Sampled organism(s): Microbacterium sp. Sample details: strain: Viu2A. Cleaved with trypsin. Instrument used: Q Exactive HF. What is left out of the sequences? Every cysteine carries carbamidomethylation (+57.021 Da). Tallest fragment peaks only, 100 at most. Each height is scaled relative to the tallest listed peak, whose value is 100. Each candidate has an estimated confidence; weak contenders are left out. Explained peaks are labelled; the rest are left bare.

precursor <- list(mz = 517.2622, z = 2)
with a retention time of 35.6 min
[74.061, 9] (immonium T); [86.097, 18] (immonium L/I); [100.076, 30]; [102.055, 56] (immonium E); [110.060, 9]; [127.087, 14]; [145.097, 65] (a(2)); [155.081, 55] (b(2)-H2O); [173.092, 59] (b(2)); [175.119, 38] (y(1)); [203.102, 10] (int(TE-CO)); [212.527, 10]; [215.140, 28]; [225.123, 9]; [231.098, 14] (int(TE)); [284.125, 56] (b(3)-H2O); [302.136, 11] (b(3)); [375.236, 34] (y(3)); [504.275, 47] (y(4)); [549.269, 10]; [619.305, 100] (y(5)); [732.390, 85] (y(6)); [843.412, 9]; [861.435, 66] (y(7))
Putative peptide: ATEIDESIR [confident, 99%]
Mods: none
Precursor error: +1.1 ppm
Backbone bonds with an ion: 6 of 8
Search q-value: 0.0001
Protein: 30S ribosomal protein S13 (rpsM, A0ACD4B4K8)
Measured neutral mass: 1032.510 Da
Order not shown by the fragments: A1-T2, S7-I8